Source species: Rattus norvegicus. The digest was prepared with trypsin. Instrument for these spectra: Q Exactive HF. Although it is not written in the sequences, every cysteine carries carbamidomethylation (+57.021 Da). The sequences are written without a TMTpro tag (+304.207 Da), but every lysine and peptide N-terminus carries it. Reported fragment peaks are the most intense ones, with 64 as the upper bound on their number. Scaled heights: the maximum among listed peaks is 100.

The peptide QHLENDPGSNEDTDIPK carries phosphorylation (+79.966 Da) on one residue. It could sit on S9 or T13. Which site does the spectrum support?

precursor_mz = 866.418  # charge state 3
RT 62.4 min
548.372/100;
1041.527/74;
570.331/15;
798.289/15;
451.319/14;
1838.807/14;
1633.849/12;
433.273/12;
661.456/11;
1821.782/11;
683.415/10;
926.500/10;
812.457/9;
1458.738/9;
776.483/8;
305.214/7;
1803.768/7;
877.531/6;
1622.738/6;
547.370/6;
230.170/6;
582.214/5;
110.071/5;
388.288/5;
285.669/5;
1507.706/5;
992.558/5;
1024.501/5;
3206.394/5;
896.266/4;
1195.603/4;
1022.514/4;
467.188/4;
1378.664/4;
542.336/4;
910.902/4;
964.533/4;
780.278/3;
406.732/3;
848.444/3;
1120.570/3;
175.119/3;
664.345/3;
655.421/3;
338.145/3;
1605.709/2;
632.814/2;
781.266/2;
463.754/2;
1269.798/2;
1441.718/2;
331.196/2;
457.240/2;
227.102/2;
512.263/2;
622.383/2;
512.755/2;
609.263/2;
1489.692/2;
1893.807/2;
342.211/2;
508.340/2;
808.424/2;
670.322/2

It is S9, and not T13, that fits y5 at 877.531 and y6 at 992.558. The site is S9, that is, QHLENDPGS[+79.9663]NEDTDIPK.

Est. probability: 99%
Assigned peaks:
110.07	imm. H
285.67	b2++
305.21	whole tag
342.21	b3++
406.73	b4++
433.27	b1
451.32	y1
463.75	b5++
512.26	b6-H2O++
512.76	b6-NH3++
542.34	a2
548.37	y2
570.33	b2
632.81	b9-H3PO4++
655.42	a3
661.46	y3
683.42	b3
776.48	y4
812.46	b4
877.53	y5
926.50	b5
992.56	y6
1024.50	b6-NH3
1041.53	b6
1120.57	b7-H2O
1195.60	b8
1378.66	b10-H3PO4
1458.74	y11-H3PO4
1507.71	b11-H3PO4
1622.74	b12-H3PO4
1838.81	b14-H3PO4